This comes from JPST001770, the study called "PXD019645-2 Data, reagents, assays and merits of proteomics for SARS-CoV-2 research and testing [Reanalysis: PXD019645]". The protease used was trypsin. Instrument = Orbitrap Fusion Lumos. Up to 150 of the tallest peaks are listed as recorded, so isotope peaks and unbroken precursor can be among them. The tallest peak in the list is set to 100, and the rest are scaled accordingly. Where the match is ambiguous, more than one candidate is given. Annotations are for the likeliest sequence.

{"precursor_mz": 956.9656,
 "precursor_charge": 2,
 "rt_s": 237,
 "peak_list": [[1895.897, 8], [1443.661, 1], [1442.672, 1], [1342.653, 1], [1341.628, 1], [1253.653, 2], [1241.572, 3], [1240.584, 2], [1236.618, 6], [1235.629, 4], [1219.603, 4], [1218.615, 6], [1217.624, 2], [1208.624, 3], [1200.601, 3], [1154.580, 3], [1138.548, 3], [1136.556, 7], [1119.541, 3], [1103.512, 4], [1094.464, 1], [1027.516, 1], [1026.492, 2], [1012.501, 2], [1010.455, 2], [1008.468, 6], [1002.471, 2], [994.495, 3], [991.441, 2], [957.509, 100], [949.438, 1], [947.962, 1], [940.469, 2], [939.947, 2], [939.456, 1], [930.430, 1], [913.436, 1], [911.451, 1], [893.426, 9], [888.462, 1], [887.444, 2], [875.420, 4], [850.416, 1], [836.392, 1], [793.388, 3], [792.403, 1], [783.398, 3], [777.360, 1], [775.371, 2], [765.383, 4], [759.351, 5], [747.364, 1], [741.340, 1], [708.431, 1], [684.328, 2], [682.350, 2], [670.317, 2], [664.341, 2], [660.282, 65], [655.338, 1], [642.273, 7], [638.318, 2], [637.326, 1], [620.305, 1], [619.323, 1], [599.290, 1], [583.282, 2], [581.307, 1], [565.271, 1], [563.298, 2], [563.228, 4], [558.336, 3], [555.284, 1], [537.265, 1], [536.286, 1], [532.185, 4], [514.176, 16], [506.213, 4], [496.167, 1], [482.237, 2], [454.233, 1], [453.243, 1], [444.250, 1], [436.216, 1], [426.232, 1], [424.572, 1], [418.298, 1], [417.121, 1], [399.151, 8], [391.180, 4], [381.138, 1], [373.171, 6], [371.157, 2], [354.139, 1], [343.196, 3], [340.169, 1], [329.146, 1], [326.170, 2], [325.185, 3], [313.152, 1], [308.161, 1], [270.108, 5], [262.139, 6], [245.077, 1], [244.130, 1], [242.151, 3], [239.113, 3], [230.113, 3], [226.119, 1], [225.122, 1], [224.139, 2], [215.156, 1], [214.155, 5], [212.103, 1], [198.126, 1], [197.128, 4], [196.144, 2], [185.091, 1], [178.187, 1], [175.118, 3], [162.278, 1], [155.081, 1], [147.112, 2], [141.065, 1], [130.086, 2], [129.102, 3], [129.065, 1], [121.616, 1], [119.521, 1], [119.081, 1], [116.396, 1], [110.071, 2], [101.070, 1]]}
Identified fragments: [(147.112, "y1 +K"), (262.139, "y2 +D"), (391.180, "y3 +E"), (506.213, "y4 +D"), (563.228, "y5 +G"), (660.282, "y6 +P"), (759.351, "y7 +V"), (887.444, "y8 +K"), (1002.471, "y9 +D"), (1103.512, "y10 +T"), (1240.584, "y11 +H"), (1341.628, "y12 +T"), (1442.672, "y13 +T"), (836.392, "y15++ +TQ"), (242.151, "b2 +QL"), (343.196, "b3 +T"), (911.451, "b8"), (1026.492, "b9 +D"), (1154.580, "b10 +K"), (1253.653, "b11 +V"), (129.102, "y1-H2O"), (130.086, "y1-NH3"), (244.130, "y2-H2O"), (373.171, "y3-H2O"), (642.273, "y6-H2O"), (741.340, "y7-H2O"), (777.360, "y14-NH3++"), (224.139, "b2-H2O"), (225.122, "b2-NH3"), (325.185, "b3-H2O"), (326.170, "b3-NH3"), (453.243, "b4-H2O"), (454.233, "b4-NH3"), (555.284, "b5-NH3"), (655.338, "b6-H2O"), (792.403, "b7-H2O"), (793.388, "b7-NH3"), (1008.468, "b9-H2O"), (1136.556, "b10-H2O"), (1235.629, "b11-H2O"), (1236.618, "b11-NH3"), (101.070, "a1"), (214.155, "a2"), (947.962, "precursor-H2O++"), (155.081, "internal-PG"), (197.128, "internal-VP"), (212.103, "internal-TQ-H2O"), (230.113, "internal-TQ"), (239.113, "internal-TH"), (245.077, "internal-DE"), (270.108, "internal-PGD"), (354.139, "internal-HTD"), (399.151, "internal-PGDE"), (417.121, "internal-GDED"), (482.237, "internal-HTDK"), (514.176, "internal-PGDED"), (110.071, "imm H"), (215.156, "a2 13C")]
Top hit: QLTQTTHTDKVPGDEDK (prob. 0.99)
Modifications: none
Molecular formula: C79H129N23O32
Error: -0.4 ppm
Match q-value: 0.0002
Observed mass: 1911.917 Da
Order not fixed by the main ion series: Q1-L2